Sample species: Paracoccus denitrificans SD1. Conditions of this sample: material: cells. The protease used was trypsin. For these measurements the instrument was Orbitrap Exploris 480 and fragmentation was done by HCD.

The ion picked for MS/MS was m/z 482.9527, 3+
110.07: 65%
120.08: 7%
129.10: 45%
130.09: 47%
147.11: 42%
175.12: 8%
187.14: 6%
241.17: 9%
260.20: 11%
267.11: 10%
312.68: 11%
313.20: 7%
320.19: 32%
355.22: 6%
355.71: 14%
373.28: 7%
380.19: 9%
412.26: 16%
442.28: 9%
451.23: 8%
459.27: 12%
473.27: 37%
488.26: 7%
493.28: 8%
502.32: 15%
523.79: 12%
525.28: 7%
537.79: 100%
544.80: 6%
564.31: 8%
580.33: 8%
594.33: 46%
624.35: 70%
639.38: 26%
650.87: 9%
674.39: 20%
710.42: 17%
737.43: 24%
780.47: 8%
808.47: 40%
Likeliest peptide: VGRPVDLAHELLK (99%)
Matched intensity: 88%
Neutral mass: 1445.836 Da
Order taken from the database: G2-R3, P4-D6
Labelled peaks: 110.07 (Imm-H) | 129.10 (a2) | 130.09 (y1-NH3) | 147.11 (y1) | 187.14 (y3²⁺) | 260.20 (y2) | 267.11 (internal HE) | 312.68 (b6²⁺) | 313.20 (b3) | 320.19 (y5²⁺) | 355.71 (y6²⁺) | 373.28 (y3) | 380.19 (internal HEL) | 412.26 (y7²⁺) | 451.23 (internal LAHE) | 473.27 (b9²⁺) | 493.28 (internal HELL) | 502.32 (y4) | 537.79 (b10²⁺) | 594.33 (b11²⁺) | 624.35 (b6) | 639.38 (y5) | 650.87 (b12²⁺) | 674.39 (y12²⁺) | 710.42 (y6) | 737.43 (b7) | 780.47 (a8) | 808.47 (b8)